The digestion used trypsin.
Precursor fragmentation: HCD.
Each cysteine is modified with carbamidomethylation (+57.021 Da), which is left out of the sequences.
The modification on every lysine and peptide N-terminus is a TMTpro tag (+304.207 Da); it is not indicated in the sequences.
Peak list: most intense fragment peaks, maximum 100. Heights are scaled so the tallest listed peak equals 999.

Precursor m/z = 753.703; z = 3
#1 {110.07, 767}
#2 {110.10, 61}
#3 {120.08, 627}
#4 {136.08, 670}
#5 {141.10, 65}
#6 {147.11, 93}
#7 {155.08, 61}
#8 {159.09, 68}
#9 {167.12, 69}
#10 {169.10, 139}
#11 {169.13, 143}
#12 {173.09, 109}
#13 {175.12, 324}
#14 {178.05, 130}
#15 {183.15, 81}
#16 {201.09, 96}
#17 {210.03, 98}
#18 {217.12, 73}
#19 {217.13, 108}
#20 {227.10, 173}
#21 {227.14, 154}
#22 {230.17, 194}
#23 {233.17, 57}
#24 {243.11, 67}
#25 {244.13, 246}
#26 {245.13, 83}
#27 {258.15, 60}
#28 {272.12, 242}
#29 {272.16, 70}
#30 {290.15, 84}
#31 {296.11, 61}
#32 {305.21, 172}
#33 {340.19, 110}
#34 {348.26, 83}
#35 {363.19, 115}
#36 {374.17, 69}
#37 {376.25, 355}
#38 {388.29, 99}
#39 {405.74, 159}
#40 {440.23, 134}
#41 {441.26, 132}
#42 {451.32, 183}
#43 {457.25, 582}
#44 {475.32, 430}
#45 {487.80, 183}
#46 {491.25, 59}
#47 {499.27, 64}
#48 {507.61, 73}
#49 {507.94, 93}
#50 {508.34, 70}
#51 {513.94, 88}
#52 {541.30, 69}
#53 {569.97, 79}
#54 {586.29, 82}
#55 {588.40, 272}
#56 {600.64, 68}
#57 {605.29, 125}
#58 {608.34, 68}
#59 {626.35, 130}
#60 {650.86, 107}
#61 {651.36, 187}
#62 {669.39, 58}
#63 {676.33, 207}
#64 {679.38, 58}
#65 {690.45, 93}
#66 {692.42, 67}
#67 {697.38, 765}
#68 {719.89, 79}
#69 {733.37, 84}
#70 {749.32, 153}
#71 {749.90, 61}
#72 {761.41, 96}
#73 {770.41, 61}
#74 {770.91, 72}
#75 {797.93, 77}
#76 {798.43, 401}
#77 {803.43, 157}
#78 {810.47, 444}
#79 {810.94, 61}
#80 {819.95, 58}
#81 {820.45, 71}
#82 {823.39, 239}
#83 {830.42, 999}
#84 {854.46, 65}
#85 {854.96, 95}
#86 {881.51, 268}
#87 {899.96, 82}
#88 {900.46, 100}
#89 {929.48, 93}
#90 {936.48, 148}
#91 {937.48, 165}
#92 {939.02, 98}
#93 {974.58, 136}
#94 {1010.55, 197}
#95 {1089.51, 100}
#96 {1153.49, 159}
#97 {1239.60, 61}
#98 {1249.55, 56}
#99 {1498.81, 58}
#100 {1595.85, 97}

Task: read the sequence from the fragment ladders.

Given a precursor m/z of 753.703 and a charge of 3+, the neutral mass equals 2258.087 Da.

y ladder, starting at 19.018 for water plus a proton, read from the C-terminus:
y1 175.12: +156.10 = R
y? 457.25: +282.13 = a gap of unknown composition
y? 586.29: +129.04 = E
y? 733.37: +147.08 = F
y? 830.42: +97.05 = P
y? 929.48: +99.06 = V
y? 1089.51: +160.03 = C(+57.02)
y? 1249.55: +160.04 = C(+57.02)
Interval from the last y ion to the full peptide (MH+): 1009.54 = a gap of unknown composition

b series, reading in from the N-terminus, initial value a proton (1.007):
b? 626.35: +625.34 = a gap of unknown composition
b? 697.38: +71.03 = A
b? 810.47: +113.09 = L/I
b? 881.51: +71.04 = A
b? 1010.55: +129.04 = E

Reading, N- to C-terminus: [gap 625.34]ALAECCVPFE[gap 282.13]R (unresolved stretches are given as masses). I and L are not distinguished.

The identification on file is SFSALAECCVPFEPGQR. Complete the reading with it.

The gap of 625.34 is (+304.21)-SFS, calculated 625.340.
The gap of 282.13 is PGQ, calculated 282.133.
Calculated mass 2258.078 Da; observed 2258.087 Da.

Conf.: near certain, 99%
Matched peaks: F immonium = 120.08; y1 = 175.12; SAL internal = 272.16; intact tag = 305.21; PFE internal = 374.17; y4-NH3 = 440.23; y4 = 457.25; y5 = 586.29; b3-H2O = 608.34; b3 = 626.35; a4 = 669.39; b4-H2O = 679.38; b4 = 697.38; y6 = 733.37; b5 = 810.47; y7 = 830.42; b6 = 881.51; y8 = 929.48; b7 = 1010.55; y9 = 1089.51; y10 = 1249.55